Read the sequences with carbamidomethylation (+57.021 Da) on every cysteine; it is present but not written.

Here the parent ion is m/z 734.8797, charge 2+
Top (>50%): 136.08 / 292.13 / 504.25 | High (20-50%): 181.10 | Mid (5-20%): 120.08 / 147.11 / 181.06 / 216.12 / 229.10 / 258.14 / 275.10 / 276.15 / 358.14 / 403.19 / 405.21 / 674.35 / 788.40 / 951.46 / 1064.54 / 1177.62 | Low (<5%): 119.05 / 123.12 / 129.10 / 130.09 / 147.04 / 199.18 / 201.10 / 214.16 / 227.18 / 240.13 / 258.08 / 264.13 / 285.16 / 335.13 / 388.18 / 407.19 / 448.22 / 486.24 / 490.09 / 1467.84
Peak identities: 147.11 y1+ | 276.15 y2+ | 407.19 y3+ | 504.25 y4+ | 674.35 y6+ | 788.40 y7+ | 951.46 y8+ | 1064.54 y9+ | 1177.62 y10+ | 292.13 b2+ | 405.21 b3+ | 129.10 y1-H2O+ | 130.09 y1-NH3+ | 258.14 y2-H2O+ | 486.24 y4-H2O+ | 275.10 b2-NH3+ | 388.18 b3-NH3+ | 264.13 a2+ | 199.18 II-CO internal | 201.10 PM-CO internal | 227.18 II internal | 229.10 PM internal | 285.16 NGL internal | 335.13 YNG internal | 358.14 PME internal | 448.22 IYNG internal | 136.08 immonium Y
Sequence: YQIIYNGLPMEK [99%]
Molecular formula: C68H105N15O19S; Precursor mass error: +1.1 ppm; From protein: Glycerol-3-phosphate dehydrogenase [NAD(+)] (DASC09_022750, A0AAV5QKB5); Cleavage: one end was not made by the enzyme; Order not shown by the fragments: Y1-Q2, G7-L8

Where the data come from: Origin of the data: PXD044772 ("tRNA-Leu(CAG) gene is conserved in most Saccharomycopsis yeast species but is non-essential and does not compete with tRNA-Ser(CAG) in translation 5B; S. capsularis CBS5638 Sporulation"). The material is from Saccharomycopsis capsularis. Sample conditions: strain: CBS5638; material: cells; treatment: sporulation; time: 24 days; medium: YM agar. Protein cleavage by trypsin. Recorded on Q Exactive. Charge deconvolution was applied to those fragments whose charge was readable.